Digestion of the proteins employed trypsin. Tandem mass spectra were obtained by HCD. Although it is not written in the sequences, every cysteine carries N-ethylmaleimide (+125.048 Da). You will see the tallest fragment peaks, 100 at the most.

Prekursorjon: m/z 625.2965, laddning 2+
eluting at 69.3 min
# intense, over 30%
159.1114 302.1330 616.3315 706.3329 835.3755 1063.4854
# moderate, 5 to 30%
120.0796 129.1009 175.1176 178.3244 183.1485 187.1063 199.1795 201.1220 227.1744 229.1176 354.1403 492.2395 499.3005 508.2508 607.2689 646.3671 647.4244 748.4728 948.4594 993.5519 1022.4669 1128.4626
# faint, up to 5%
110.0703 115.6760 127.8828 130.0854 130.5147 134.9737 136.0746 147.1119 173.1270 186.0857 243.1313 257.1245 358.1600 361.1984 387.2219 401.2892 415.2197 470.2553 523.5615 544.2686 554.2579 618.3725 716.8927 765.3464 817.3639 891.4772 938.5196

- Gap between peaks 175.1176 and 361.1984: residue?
  They sit 186.0808 apart, and that matches tryptophan (W) (residue mass 186.0793).

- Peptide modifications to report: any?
  No modification to report.

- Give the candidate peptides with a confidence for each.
  - SVDIEVDMWR - 99%

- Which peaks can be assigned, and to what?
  {"159.1114": "a2", "175.1176": "y1", "187.1063": "b2", "201.1220": "internal-DI-28", "229.1176": "internal-DI", "243.1313": "internal-IE", "302.1330": "b3", "358.1600": "internal-DIE", "361.1984": "y2", "387.2219": "a4", "415.2197": "b4", "492.2395": "y3", "544.2686": "b5", "607.2689": "y4", "706.3329": "y5", "817.3639": "y6-18", "835.3755": "y6", "948.4594": "y7", "1063.4854": "y8"}
Probable co-eluting peptide: QQGGMTFVILR, 2+, precursor 625.34. Ions: b2 257.1245, y3 401.2892, y5 647.4244, y6 748.4728, y9 993.5519